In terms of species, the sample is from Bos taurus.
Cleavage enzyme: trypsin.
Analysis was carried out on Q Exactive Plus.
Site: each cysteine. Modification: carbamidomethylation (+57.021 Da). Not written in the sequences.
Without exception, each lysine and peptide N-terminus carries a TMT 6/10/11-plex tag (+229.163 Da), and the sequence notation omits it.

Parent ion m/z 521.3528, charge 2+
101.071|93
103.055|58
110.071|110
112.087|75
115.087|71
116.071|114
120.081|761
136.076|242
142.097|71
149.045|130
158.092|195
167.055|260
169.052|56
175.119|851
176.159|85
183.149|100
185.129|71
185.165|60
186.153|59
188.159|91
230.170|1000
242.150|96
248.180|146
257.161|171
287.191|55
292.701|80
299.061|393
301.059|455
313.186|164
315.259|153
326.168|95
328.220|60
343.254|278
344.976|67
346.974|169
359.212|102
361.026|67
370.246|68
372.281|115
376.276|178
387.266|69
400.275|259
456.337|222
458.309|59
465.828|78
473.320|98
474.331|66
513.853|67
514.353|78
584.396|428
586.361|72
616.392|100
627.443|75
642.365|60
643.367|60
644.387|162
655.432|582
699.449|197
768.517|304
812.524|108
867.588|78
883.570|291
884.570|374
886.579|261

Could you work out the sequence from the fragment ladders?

For precursor m/z 521.3528 and charge 2+: neutral mass 1040.691 Da.

Take water plus a proton (19.018) as the start and read the y series from the C-terminus:
y1 175.119: +156.101 = R
y3 387.266: +212.147 = a gap that could be L/I + V
y4 458.309: +71.043 = A
y5 586.361: +128.052 = Q
y6 699.449: +113.088 = L/I
Interval from the last y ion to the full peptide (MH+): 342.25 = L/I with the terminal +229.16

b ladder from the N-terminus, baseline proton = 1.007:
b1 343.254: +342.247 = L/I with the terminal +229.16
b2 456.337: +113.083 = L/I
b3 584.396: +128.059 = Q
b4 655.432: +71.036 = A
b5 768.517: +113.085 = L/I
b6 867.588: +99.071 = V
Interval from the last b ion to the full peptide (MH+ less H2O): 156.10 = R

The peptide that matches is LLQALVR, with a calculated mass of 1040.691 Da. The mass differences alone cannot distinguish L from I.

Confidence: 0.99
Ion assignments: imm(Q) at 101.071, imm(R-NH3) at 112.087, y1-NH3 at 158.092, y1 at 175.119, intact tag at 230.170, y2-NH3 at 257.161, LQA internal at 313.186, a1 at 315.259, b1 at 343.254, y3-NH3 at 370.246, y3 at 387.266, b2 at 456.337, y4 at 458.309, b3 at 584.396, y5 at 586.361, b4 at 655.432, y6 at 699.449, b5 at 768.517, b6 at 867.588